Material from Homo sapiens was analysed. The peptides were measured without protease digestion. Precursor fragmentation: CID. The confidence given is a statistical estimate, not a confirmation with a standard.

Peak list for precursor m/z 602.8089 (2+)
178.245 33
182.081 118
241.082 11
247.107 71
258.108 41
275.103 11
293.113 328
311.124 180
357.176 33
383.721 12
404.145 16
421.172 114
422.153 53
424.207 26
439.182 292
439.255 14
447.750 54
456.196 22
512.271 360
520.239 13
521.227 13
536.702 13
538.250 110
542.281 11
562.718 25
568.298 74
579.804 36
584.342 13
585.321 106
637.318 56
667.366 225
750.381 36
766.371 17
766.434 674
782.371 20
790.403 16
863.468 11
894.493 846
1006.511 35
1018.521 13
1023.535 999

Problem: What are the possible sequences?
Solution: VPLEEVVQEY
Est. probability: 0.98

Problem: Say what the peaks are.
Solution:
- 182.081: y1
- 311.124: y2
- 439.182: y3
- 538.250: y4
- 637.318: y5
- 439.255: b4
- 568.298: b5
- 667.366: b6
- 766.434: b7
- 894.493: b8
- 1023.535: b9
- 293.113: y2-H2O
- 421.172: y3-H2O
- 422.153: y3-NH3
- 520.239: y4-H2O
- 521.227: y4-NH3
- 1006.511: b9-NH3
- 258.108: int. QE
- 357.176: int. VQE